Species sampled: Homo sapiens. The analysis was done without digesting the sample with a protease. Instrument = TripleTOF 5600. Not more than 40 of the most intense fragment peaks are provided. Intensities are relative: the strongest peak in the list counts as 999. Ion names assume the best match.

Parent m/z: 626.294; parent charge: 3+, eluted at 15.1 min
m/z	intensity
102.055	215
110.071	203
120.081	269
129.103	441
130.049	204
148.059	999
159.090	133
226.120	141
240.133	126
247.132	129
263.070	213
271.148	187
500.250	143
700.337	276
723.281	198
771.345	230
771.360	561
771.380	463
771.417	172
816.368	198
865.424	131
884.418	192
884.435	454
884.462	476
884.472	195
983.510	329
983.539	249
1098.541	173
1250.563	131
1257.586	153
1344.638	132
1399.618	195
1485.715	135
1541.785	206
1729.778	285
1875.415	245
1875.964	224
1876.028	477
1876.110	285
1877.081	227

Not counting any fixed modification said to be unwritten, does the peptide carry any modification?
Yes, modified as follows: oxidation on M11.

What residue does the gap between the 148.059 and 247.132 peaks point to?
The observed gap, 99.073, agrees with the residue mass of valine (V), 99.068.

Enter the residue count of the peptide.
Residues: 17.

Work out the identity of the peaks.
148.059 y1 | 247.132 y2 | 500.250 b4 | 700.337 b6 | 771.360 b7 | 884.435 b8 | 983.510 b9 | 1098.541 b10 | 1344.638 b12 | 1729.778 b16 | 865.424 b16 2+ | 130.049 y1-H2O | 226.120 b2-H2O | 102.055 imm E

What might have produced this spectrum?
KDQQEAALVDM[+15.9949]VNDGVE [almost certain, 99%]

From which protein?
Glutathione S-transferase P (GSTP1, P09211), residues 82 to 98.